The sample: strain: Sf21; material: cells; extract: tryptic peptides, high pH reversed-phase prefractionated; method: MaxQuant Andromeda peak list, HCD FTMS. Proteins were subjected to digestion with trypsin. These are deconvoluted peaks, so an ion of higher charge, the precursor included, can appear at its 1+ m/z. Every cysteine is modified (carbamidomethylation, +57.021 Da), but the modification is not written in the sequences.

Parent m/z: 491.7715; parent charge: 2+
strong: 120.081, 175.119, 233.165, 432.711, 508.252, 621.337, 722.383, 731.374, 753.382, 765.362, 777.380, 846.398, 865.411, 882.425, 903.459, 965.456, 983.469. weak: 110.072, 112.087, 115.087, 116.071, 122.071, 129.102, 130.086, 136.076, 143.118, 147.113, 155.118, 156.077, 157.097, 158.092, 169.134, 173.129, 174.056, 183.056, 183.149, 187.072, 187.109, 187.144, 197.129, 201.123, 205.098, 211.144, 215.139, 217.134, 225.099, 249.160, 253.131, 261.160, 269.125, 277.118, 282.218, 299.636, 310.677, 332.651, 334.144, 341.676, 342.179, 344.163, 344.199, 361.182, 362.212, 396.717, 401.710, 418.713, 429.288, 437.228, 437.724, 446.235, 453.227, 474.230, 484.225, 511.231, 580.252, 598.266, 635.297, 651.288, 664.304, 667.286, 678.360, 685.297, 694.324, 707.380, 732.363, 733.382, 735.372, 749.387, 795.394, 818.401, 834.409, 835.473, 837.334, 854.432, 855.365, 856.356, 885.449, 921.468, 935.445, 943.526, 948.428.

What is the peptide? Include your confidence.
1. FLTLFGER	confident

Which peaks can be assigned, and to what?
[(112.087, "imm(R-17)"), (120.081, "imm(F)"), (158.092, "y1-17"), (175.119, "y1"), (233.165, "a2"), (261.160, "b2"), (344.199, "b3-18"), (361.182, "y3"), (508.252, "y4"), (621.337, "y5"), (722.383, "y6"), (835.473, "y7")]

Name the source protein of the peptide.
Myosin regulatory light chain sqh (LOC118274584, A0A2H1W6X1, Spodoptera frugiperda), residues 88 to 95.

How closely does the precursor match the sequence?
That is an error of +0.1 ppm, since the calculated m/z is 491.7715.